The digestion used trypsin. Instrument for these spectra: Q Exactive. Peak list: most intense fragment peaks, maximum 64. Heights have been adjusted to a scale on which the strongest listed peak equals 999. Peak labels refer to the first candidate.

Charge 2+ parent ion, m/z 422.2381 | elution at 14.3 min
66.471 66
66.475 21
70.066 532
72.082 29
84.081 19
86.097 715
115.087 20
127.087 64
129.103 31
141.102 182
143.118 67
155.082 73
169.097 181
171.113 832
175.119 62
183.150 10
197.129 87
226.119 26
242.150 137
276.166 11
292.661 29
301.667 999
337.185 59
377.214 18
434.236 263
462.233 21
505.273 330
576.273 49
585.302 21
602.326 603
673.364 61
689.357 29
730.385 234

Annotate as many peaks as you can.
175.119 (y1 +R), 276.166 (y2 +T), 377.214 (y3 +T), 434.236 (y4 +G), 505.273 (y5 +A), 602.326 (y6 +P), 301.667 (y6(2+)), 673.364 (y7 +A), 337.185 (y7(2+)), 730.385 (y8 +G), 171.113 (b2 +LG), 242.150 (b3 +A), 585.302 (y6-NH3), 292.661 (y6-H2O(2+)), 143.118 (a2), 141.102 (int(AP-CO)), 169.097 (int(AP)), 226.119 (int(GAP)), 70.066 (P immonium), 86.097 (L/I immonium)

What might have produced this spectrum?
LGAPAGTTR, 99%

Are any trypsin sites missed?
No, none.